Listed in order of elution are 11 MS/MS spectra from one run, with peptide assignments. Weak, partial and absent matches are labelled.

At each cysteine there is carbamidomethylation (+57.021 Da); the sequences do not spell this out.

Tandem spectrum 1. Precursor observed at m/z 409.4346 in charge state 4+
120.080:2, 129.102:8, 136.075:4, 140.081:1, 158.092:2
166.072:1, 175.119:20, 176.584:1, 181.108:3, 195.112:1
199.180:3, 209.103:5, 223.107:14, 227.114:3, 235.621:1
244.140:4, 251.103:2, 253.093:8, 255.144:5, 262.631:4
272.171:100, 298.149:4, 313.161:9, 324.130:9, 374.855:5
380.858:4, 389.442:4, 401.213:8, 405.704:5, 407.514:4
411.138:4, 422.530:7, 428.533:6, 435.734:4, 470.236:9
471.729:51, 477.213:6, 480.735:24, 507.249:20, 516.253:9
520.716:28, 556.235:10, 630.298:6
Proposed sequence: SRS[Phospho]PNRFDAHDPR (prob. 0.98)
Chemical formula: C64H100N25O24P
Monoisotopic mass: 1633.7111 Da
Species: Homo sapiens
Precursor neutral mass: 1633.709 Da
Peak identities:
- 120.080: imm. F
- 158.092: y1-17
- 175.119: y1
- 181.108: AH-28 internal
- 209.103: AH internal
- 227.114: b2-17
- 244.140: b2
- 253.093: HD internal
- 255.144: y2-17
- 262.631: y4^2+
- 272.171: y2
- 298.149: y5^2+
- 313.161: b3-98
- 324.130: DAH internal
- 411.138: b3
- 471.729: b8-98^2+
- 507.249: y8^2+
- 520.716: b8^2+
- 556.235: b9^2+
- 630.298: PNRFD internal

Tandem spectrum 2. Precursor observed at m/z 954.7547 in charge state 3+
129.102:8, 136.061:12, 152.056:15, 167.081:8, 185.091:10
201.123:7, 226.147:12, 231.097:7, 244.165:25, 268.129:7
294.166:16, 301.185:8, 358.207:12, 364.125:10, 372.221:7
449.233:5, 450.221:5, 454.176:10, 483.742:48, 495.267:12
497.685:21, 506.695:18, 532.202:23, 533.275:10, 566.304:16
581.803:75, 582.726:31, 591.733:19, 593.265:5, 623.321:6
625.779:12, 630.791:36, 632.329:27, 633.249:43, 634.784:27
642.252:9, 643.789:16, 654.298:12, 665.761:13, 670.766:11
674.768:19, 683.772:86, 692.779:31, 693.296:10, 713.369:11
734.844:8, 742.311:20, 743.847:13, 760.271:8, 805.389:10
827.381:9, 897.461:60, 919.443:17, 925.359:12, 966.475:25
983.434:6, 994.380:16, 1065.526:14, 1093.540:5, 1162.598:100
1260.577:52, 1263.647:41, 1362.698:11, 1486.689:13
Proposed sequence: RHSS[Phospho]ETFSSTTTVTPVS[Phospho]PSFAHNPK (prob. 0.50); else RHS[Phospho]SETFSSTTTVTPVS[Phospho]PSFAHNPK (prob. 0.45); else RHSSET[Phospho]FSSTTTVTPVS[Phospho]PSFAHNPK (prob. 0.05)
Species: Homo sapiens
Precursor neutral mass: 2861.242 Da
Peak identities for the leading candidate:
- 129.102: y1-18
- 167.081: PS-18 internal
- 185.091: PS internal
- 201.123: TV internal
- 231.097: ET internal
- 244.165: y2
- 294.166: b2
- 358.207: y3
- 364.125: PVS[Phospho] internal
- 449.233: y8^2+
- 450.221: b4-98
- 454.176: b7-18^2+
- 483.742: y9-98^2+
- 495.267: y4
- 497.685: b8-18^2+
- 506.695: b8^2+
- 533.275: y10-98^2+
- 566.304: y5
- 581.803: y11-98^2+
- 591.733: b10-18^2+
- 630.791: y11^2+
- 632.329: y12-98^2+
- 642.252: b11-18^2+
- 654.298: PSFAHN internal
- 692.779: b12-18^2+
- 713.369: y6
- 742.311: b13-18^2+
- 760.271: b6-18
- 827.381: b7-98
- 897.461: y8
- 925.359: b7
- 966.475: y9-98
- 994.380: b8-18
- 1162.598: y11-98
- 1260.577: y11
- 1263.647: y12-98

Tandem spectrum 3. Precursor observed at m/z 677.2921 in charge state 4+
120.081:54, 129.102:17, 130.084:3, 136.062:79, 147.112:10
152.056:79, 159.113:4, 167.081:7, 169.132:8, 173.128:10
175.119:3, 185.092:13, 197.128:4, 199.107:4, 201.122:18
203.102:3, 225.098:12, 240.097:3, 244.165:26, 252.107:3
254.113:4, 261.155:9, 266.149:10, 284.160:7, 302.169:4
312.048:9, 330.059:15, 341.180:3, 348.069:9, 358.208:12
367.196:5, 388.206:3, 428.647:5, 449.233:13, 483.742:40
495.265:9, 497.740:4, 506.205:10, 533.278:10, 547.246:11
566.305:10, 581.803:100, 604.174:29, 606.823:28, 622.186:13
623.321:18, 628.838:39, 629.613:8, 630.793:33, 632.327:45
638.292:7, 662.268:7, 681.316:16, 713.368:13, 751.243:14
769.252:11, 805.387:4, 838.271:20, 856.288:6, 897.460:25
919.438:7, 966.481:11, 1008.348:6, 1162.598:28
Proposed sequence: HSS[Phospho]ETFSSTTTVTPVS[Phospho]PSFAHNPK (prob. 0.90)
Chemical formula: C111H170N30O45P2
Monoisotopic mass: 2705.1412 Da
Species: Homo sapiens
Precursor neutral mass: 2705.139 Da
Peak identities:
- 120.081: imm. F
- 129.102: y1-18
- 130.084: y1-17
- 147.112: y1
- 167.081: PS-18 internal
- 169.132: PV-28 internal
- 173.128: TV-28 internal
- 185.092: PS internal
- 197.128: PV internal
- 199.107: TP internal
- 201.122: TV internal
- 203.102: TT internal
- 225.098: b2
- 244.165: y2
- 252.107: HN internal
- 284.160: TTV-18 internal
- 302.169: TTV internal
- 341.180: y3-17
- 358.208: y3
- 428.647: b7^2+
- 449.233: y8^2+
- 483.742: y9-98^2+
- 495.265: y4
- 533.278: y10-98^2+
- 566.305: y5
- 581.803: y11-98^2+
- 604.174: b5-18
- 622.186: b5
- 630.793: y11^2+
- 632.327: y12-98^2+
- 681.316: y12^2+
- 713.368: y6
- 751.243: b6-18
- 769.252: b6
- 838.271: b7-18
- 856.288: b7
- 897.460: y8
- 966.481: y9-98
- 1162.598: y11-98

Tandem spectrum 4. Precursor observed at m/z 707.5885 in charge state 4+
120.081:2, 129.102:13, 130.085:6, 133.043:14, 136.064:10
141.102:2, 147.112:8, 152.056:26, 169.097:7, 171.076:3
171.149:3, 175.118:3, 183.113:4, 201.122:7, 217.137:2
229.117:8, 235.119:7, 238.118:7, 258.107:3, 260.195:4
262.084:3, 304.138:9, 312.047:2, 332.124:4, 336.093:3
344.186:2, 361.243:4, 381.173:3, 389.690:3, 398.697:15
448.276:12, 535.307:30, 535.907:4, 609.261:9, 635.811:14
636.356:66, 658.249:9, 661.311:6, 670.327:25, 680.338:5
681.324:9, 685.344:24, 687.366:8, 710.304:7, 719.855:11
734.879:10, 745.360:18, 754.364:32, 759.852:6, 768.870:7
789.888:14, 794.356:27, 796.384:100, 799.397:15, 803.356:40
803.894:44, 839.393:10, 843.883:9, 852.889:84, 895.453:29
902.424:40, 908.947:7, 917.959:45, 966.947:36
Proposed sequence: APS[Phospho]PHVVQENLHSEVVEVCTSSTLK (prob. 0.98)
Chemical formula: C117H192N33O44PS
Monoisotopic mass: 2826.3259 Da
Species: Homo sapiens
Precursor neutral mass: 2826.325 Da
Peak identities:
- 129.102: y1-18
- 130.085: y1-17
- 133.043: imm. C(cam)
- 141.102: a2
- 147.112: y1
- 169.097: b2
- 201.122: EV-28 internal
- 229.117: EV internal
- 235.119: PH internal
- 238.118: b3-98
- 258.107: QE internal
- 260.195: y2
- 262.084: CT internal
- 336.093: b3
- 361.243: y3
- 389.690: y7-18^2+
- 398.697: y7^2+
- 448.276: y4
- 535.307: y5
- 535.907: b14^3+
- 636.356: y6
- 719.855: y13^2+
- 754.364: b14-98^2+
- 794.356: b14-18^2+
- 796.384: y7
- 803.356: b14^2+
- 803.894: b15-98^2+
- 843.883: b15-18^2+
- 852.889: b15^2+
- 895.453: y8
- 902.424: b16^2+
- 917.959: b17-98^2+
- 966.947: b17^2+

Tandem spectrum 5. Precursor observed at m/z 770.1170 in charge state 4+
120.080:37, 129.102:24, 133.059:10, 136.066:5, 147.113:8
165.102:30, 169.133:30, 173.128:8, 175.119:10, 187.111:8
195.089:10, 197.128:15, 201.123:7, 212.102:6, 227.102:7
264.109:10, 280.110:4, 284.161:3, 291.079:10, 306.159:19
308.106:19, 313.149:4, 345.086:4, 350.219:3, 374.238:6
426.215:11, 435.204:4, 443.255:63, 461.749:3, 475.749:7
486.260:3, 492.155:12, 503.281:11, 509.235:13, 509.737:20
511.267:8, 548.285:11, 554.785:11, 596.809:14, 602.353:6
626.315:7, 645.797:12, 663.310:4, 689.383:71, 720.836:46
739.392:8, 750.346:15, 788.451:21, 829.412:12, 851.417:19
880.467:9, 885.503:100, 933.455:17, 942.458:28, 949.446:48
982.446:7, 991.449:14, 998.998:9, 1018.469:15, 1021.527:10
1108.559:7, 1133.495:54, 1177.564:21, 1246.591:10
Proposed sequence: VKEEHLDVASPDKAS[Phospho]S[Phospho]PELPVSVENIK (prob. 0.95)
Chemical formula: C127H211N33O51P2
Monoisotopic mass: 3076.4407 Da
Species: Homo sapiens
Precursor neutral mass: 3076.439 Da
Peak identities:
- 129.102: y1-18
- 147.113: y1
- 284.161: PVS internal
- 374.238: y3
- 426.215: b7^2+
- 443.255: y8^2+
- 475.749: b8^2+
- 486.260: b4
- 503.281: y4
- 509.235: EEHL internal
- 511.267: b9^2+
- 554.785: b10^2+
- 602.353: y5
- 626.315: PVSVEN internal
- 689.383: y6
- 788.451: y7
- 851.417: b7
- 885.503: y8
- 933.455: b8-17
- 991.449: b18-98^2+
- 1021.527: b9
- 1108.559: b10

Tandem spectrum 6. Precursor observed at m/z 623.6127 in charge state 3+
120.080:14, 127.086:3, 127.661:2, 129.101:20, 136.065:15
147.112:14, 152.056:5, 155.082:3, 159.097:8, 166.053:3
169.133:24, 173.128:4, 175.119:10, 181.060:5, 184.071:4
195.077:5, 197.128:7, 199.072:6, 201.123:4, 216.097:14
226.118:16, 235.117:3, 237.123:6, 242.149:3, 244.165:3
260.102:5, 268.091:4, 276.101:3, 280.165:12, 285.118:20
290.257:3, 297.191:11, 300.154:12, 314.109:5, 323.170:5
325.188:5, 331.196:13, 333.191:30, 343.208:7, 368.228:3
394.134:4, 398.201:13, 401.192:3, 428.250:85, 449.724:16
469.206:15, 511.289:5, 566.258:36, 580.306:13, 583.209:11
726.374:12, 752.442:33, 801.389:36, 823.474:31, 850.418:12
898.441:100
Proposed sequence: SQS[Phospho]LSLQM[Oxidation]PPQQDWK (prob. 0.80); else SQSLS[Phospho]LQM[Oxidation]PPQQDWK (prob. 0.20)
Species: Homo sapiens
Precursor neutral mass: 1867.816 Da
Peak identities for the leading candidate:
- 129.101: y1-18
- 147.112: y1
- 199.072: b2-17
- 216.097: b2
- 285.118: b3-98
- 323.170: PPQ internal
- 333.191: y2
- 398.201: b4-98
- 401.192: y6^2+
- 449.724: y7^2+
- 469.206: PQQD internal
- 566.258: PPQQD internal
- 583.209: b5
- 726.374: b7-98
- 801.389: y6
- 898.441: y7

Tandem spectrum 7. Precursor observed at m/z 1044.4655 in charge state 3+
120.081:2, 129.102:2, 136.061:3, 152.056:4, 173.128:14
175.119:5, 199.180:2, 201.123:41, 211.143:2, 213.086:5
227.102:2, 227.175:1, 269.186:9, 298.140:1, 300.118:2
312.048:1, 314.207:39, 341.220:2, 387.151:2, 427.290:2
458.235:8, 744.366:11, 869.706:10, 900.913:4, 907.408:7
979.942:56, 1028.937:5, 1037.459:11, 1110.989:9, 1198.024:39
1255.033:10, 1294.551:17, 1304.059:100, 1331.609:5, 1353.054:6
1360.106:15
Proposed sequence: SLILPDSSFDGTES[Phospho]DRPEGAEYINPGER (prob. 0.80); else SLILPDSSFDGT[Phospho]ESDRPEGAEYINPGER (prob. 0.10)
Species: Homo sapiens
Precursor neutral mass: 3130.375 Da
Peak identities for the leading candidate:
- 120.081: imm. F
- 173.128: a2
- 175.119: y1
- 199.180: LI-28 internal
- 201.123: b2
- 211.143: LP internal
- 213.086: PD internal
- 227.102: PE internal
- 227.175: LI internal
- 300.118: PDS internal
- 314.207: b3
- 387.151: PDSS internal
- 427.290: b4
- 458.235: y4
- 744.366: y13^2+
- 900.913: y16-98^2+
- 979.942: y18-98^2+
- 1028.937: y18^2+
- 1037.459: y19-98^2+
- 1110.989: y20-98^2+
- 1198.024: y22-98^2+
- 1304.059: y24-98^2+
- 1331.609: y12
- 1353.054: y24^2+

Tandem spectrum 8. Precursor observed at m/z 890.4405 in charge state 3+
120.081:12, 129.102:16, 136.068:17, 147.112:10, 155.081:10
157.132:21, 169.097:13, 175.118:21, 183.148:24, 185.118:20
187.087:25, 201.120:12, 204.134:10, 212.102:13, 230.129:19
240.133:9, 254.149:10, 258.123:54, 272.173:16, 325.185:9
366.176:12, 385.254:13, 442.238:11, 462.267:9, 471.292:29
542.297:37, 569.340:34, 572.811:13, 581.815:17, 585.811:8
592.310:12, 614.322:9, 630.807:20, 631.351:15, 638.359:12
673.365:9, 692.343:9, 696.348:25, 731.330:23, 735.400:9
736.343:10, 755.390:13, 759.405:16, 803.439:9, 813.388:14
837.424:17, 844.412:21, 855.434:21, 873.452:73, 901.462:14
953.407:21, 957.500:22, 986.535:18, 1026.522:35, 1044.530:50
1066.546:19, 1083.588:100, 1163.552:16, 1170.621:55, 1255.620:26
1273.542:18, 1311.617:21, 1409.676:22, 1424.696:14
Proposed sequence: RLGDSSDLLSPGGPGPPLPMSS[Phospho]PGLGK (prob. 0.75); else RLGDSSDLLSPGGPGPPLPMS[Phospho]SPGLGK (prob. 0.20)
Species: Homo sapiens
Precursor neutral mass: 2668.300 Da
Peak identities for the leading candidate:
- 129.102: y1-18
- 147.112: y1
- 204.134: y2
- 212.102: PGG internal
- 325.185: PGLG internal
- 366.176: PGGPG internal
- 442.238: b4
- 462.267: PGPPL internal
- 471.292: y5
- 581.815: y12-98^2+
- 630.807: y12^2+
- 696.348: b15-18^2+
- 731.330: b7
- 736.343: y15^2+
- 813.388: y17^2+
- 844.412: b8
- 855.434: y9-98
- 953.407: y9
- 957.500: b9
- 1026.522: b10-18
- 1044.530: b10
- 1163.552: y11
- 1255.620: b13

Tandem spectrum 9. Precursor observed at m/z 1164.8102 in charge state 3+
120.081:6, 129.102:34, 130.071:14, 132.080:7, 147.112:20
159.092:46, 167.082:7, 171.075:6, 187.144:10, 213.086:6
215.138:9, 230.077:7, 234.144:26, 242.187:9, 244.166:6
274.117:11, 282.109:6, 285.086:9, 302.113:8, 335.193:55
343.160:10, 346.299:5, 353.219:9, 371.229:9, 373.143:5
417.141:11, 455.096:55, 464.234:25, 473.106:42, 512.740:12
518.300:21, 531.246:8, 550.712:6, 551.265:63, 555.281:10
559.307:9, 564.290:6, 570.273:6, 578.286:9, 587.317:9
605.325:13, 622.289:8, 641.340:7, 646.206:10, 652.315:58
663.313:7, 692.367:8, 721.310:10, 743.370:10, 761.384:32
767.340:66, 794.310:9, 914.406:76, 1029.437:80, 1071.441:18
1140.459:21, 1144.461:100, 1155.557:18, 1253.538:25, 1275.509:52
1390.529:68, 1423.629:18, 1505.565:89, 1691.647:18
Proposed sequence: KLEFSSS[Phospho]PDSLSTINDWDDMDDFDTSETSK (prob. 0.90); else KLEFSS[Phospho]SPDSLSTINDWDDMDDFDTSETSK (prob. 0.10)
Chemical formula: C144H215N34O63PS
Monoisotopic mass: 3491.4124 Da
Species: Homo sapiens
Precursor neutral mass: 3491.409 Da
Peak identities for the leading candidate:
- 120.081: imm. F
- 129.102: y1-18
- 147.112: y1
- 159.092: y3-18^2+
- 187.144: TI-28 internal
- 213.086: PD internal
- 215.138: TI internal
- 230.077: ND internal
- 234.144: y2
- 242.187: b2
- 274.117: DW-28 internal
- 302.113: DW internal
- 335.193: y3
- 343.160: IND internal
- 353.219: b3-18
- 371.229: b3
- 417.141: DWD internal
- 464.234: y4
- 518.300: b4
- 551.265: y5
- 587.317: b5-18
- 605.325: b5
- 652.315: y6
- 692.367: b6
- 721.310: b13-18^2+
- 761.384: b7-98
- 767.340: y7
- 914.406: y8
- 1029.437: y9
- 1071.441: b9
- 1140.459: b10-18
- 1144.461: y10
- 1253.538: b11-18
- 1275.509: y11
- 1390.529: y12
- 1505.565: y13
- 1691.647: y14

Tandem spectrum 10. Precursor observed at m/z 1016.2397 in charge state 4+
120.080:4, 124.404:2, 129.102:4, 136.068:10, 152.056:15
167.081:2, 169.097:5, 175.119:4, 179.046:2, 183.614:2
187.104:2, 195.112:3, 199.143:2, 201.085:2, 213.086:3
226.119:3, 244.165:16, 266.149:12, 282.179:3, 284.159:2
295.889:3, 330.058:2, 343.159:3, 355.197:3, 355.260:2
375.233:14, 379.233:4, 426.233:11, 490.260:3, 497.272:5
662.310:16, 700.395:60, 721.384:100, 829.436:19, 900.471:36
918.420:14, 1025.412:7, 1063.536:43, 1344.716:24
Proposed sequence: ADSHEGEVAEGKLPS[Phospho]PPGPQELLDSPPALYAEPLDSLR (prob. 0.65); else ADSHEGEVAEGKLPSPPGPQELLDS[Phospho]PPALYAEPLDSLR (prob. 0.25)
Species: Homo sapiens
Precursor neutral mass: 4060.930 Da
Peak identities for the leading candidate:
- 169.097: PA internal
- 175.119: y1
- 195.112: PP internal
- 201.085: AE internal
- 226.119: PQ internal
- 266.149: PPA internal
- 282.179: PAL internal
- 375.233: y3
- 379.233: PPAL internal
- 490.260: y4
- 662.310: b13^2+
- 700.395: y6
- 721.384: y13^2+
- 829.436: y7
- 900.471: y8
- 1025.412: b10
- 1063.536: y9
- 1344.716: y12

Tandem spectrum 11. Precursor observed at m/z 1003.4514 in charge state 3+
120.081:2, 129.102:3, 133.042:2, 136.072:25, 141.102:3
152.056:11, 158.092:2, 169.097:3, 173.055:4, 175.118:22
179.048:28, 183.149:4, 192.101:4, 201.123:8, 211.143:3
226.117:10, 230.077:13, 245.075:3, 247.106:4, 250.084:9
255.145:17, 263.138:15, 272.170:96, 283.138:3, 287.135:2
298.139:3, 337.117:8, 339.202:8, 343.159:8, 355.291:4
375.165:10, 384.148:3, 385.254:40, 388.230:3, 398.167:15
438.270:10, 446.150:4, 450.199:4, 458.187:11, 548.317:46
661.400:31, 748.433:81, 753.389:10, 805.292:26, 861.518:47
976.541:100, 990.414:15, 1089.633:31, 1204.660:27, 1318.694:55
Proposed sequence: YTQGTGGDEVDDSVS[Phospho]VNDIDLSLYIPR (prob. 0.35); else YTQGTGGDEVDDS[Phospho]VSVNDIDLSLYIPR (prob. 0.25); else YTQGT[Phospho]GGDEVDDSVSVNDIDLSLYIPR (prob. 0.25); else YT[Phospho]QGTGGDEVDDSVSVNDIDLSLYIPR (prob. 0.05)
Species: Homo sapiens
Precursor neutral mass: 3007.332 Da
Peak identities for the leading candidate:
- 158.092: y1-17
- 173.055: GD internal
- 175.118: y1
- 183.149: IP-28 internal
- 201.123: LS internal
- 211.143: IP internal
- 230.077: ND internal
- 245.075: DE internal
- 247.106: b2-18
- 255.145: y2-17
- 272.170: y2
- 287.135: TQG internal
- 343.159: NDI internal
- 375.165: b3-18
- 385.254: y3
- 450.199: b4
- 458.187: NDID internal
- 548.317: y4
- 661.400: y5
- 748.433: y6
- 861.518: y7
- 976.541: y8
- 990.414: b10-18
- 1089.633: y9
- 1204.660: y10
- 1318.694: y11

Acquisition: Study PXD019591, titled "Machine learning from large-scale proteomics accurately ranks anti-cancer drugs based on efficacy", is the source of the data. Species: Homo sapiens. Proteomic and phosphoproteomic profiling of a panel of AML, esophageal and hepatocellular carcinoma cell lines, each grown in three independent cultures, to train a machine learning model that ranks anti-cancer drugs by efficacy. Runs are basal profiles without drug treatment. Recorded for this sample: material: cancer cell line. The digest was prepared with trypsin. Run on Q Exactive Plus.